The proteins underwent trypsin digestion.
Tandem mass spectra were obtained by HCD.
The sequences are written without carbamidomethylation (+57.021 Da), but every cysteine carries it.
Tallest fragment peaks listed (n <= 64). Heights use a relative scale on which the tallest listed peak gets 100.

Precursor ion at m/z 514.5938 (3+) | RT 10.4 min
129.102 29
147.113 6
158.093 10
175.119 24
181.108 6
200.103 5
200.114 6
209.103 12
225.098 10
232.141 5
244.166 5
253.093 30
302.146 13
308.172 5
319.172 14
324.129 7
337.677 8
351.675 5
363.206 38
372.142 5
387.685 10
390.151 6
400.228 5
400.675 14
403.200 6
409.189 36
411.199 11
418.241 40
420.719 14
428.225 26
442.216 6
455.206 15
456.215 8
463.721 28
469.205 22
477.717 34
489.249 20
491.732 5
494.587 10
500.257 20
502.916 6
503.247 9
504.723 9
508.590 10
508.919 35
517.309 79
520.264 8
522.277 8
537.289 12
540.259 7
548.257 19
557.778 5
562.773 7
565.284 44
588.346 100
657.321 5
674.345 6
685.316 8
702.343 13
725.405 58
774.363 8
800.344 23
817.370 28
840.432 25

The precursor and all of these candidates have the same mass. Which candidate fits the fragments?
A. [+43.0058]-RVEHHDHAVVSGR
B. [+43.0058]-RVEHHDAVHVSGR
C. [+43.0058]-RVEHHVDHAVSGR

A, that is, [+43.0058]-RVEHHDHAVVSGR.

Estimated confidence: secure
Peak labels:
ion	m/z
y1-17	158.093
y1	175.119
internal HA-28	181.108
b1	200.114
internal HA	209.103
internal HD-28	225.098
y2	232.141
internal HD	253.093
y3-17	302.146
internal HAV	308.172
y3	319.172
internal DHA	324.129
b5(2+)	351.675
y7(2+)	363.206
internal HHD	390.151
a3	400.228
b6-17(2+)	400.675
b6(2+)	409.189
b3-17	411.199
y4	418.241
y8(2+)	420.719
b3	428.225
b7-17(2+)	469.205
b7(2+)	477.717
y9(2+)	489.249
b8-17(2+)	504.723
precursor-18(3+)	508.590
precursor-17(3+)	508.919
y5	517.309
a4	537.289
b4-17	548.257
y10(2+)	557.778
b9(2+)	562.773
b4	565.284
y6	588.346
a5	674.345
b5-17	685.316
b5	702.343
y7	725.405
b6-17	800.344
b6	817.370
y8	840.432